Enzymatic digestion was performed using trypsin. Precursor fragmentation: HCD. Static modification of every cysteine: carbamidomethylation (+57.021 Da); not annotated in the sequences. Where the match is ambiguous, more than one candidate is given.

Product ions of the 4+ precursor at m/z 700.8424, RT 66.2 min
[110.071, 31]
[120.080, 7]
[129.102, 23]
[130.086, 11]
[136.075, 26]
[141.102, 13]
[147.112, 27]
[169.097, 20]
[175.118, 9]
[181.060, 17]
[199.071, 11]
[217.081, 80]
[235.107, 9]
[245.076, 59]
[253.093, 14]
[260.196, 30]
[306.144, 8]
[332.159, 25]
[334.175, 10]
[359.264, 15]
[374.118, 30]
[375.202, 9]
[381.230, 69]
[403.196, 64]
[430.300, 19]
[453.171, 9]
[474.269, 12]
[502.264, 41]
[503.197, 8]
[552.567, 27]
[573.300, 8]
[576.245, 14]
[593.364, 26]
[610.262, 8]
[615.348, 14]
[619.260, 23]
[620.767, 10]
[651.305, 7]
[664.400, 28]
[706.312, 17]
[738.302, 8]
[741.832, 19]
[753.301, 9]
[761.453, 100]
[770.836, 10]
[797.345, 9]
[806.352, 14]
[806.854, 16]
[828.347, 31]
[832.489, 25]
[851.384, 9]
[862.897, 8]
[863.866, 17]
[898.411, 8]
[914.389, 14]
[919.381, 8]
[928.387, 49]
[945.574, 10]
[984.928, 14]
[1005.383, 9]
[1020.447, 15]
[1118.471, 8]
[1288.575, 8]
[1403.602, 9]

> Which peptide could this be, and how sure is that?
- DEELEHHDIGLDHDAELAPAYAVLK - 0.99

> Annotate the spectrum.
imm(H) (110.07) | y1-H2O+ (129.10) | y1-NH3+ (130.09) | imm(Y) (136.08) | int. AP-CO (141.10) | y1+ (147.11) | int. AP (169.10) | a2+ (217.08) | int. AY (235.11) | b2+ (245.08) | int. HD (253.09) | y2+ (260.20) | int. AYA (306.14) | int. PAY (332.16) | int. YAV (334.18) | y3+ (359.26) | b3+ (374.12) | y7++ (381.23) | int. APAY (403.20) | y4+ (430.30) | int. HDAE (453.17) | int. PAYAV (502.26) | b8++ (503.20) | b14+++ (552.57) | b15+++ (576.25) | y5+ (593.36) | int. PAYAVL (615.35) | b16+++ (619.26) | y6+ (664.40) | b6+ (753.30) | y7+ (761.45) | b13++ (770.84) | b14++ (828.35) | y8+ (832.49) | b15++ (863.87) | b16-H2O++ (919.38) | b16++ (928.39) | y9+ (945.57) | b17++ (984.93) | b8+ (1005.38) | b18++ (1020.45) | b9+ (1118.47) | b11+ (1288.58) | b12+ (1403.60)

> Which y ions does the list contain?
y1, y2, y3, y4, y5, y6, y7, y8 and y9.

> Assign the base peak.
m/z 761.453 is labelled y7+, which refers to the last 7 residues (PAYAVLK), charge 1+.